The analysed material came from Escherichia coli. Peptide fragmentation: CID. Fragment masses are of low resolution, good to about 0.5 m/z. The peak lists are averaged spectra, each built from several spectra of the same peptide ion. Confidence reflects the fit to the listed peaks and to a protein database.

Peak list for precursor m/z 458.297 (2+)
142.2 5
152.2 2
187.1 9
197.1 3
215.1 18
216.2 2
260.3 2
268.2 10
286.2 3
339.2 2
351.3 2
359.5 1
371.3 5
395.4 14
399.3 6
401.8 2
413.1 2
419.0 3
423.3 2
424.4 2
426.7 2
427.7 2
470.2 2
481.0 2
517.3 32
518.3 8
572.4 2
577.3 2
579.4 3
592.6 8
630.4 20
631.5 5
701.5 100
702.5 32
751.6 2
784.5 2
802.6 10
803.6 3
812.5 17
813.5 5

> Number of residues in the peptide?
Its length is 9 residues.

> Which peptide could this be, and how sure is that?
LTALASVLK
Conf.: 0.99
Close rivals: n/a

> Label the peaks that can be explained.
| m/z | ion |
|---|---|
| 701.5 | y7 |
| 517.3 | y5 |
| 702.5 | y7 isotope |
| 630.4 | y6 |
| 215.1 | b2 |
| 802.6 | y8 |
| 268.2 | b3-H2O |
| 187.1 | a2 |
| 518.3 | y5 isotope |
| 399.3 | b4 |
| 631.5 | y6 isotope |
| 371.3 | a4 |
| 197.1 | b2-H2O |
| 803.6 | y8 isotope |
| 286.2 | b3 |
| 260.3 | y2 |
| 751.6 | b8-H2O |
| 784.5 | y8-H2O |

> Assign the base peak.
Peak m/z 701.5 -> y7: the last 7 residues (ALASVLK), charge 1+.

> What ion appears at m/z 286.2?
Ion: b3. m/z: 286.2. Corresponds to the first 3 residues (LTA), charge 1+.